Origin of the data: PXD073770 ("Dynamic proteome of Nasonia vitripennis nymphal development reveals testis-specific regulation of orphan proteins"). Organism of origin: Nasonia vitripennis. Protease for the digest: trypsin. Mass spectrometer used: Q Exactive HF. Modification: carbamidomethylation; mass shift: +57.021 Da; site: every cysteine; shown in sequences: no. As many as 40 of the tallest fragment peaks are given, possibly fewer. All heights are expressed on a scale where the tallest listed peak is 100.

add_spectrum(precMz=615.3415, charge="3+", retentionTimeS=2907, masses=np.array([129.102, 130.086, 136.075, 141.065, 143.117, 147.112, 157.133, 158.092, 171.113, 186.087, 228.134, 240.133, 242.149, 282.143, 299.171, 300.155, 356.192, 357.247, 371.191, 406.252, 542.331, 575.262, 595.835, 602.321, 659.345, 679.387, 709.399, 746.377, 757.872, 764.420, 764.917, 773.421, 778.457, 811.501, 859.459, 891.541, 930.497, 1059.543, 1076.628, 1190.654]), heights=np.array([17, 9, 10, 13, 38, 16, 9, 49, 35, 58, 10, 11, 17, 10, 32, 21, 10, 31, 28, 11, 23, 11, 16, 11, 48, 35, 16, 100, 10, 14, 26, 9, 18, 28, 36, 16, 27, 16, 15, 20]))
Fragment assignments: 147.112 y1 +K, 357.247 y3 +PI, 542.331 y5 +GQ, 679.387 y6 +H, 778.457 y7 +V, 891.541 y8 +L, 1076.628 y10 +GQ, 1190.654 y11 +N, 595.835 y11++, 709.399 y13++ +NL, 773.421 y14++ +Q, 186.087 b2 +NA, 299.171 b3 +I, 129.102 y1-H2O, 130.086 y1-NH3, 764.917 y14-NH3++, 282.143 b3-NH3, 158.092 a2, 228.134 int(NL), 242.149 int(IQ), 356.192 int(IQN)
Candidate sequences:
1) NAIQNLNGQLVHGQPIK, near certain
Modifications: none
Formula: C80H134N26O24
Mass error: -2.0 ppm
Matched intensity: 49%
Bonds covered: 11 of 16
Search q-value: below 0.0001
Precursor neutral mass: 1843.003 Da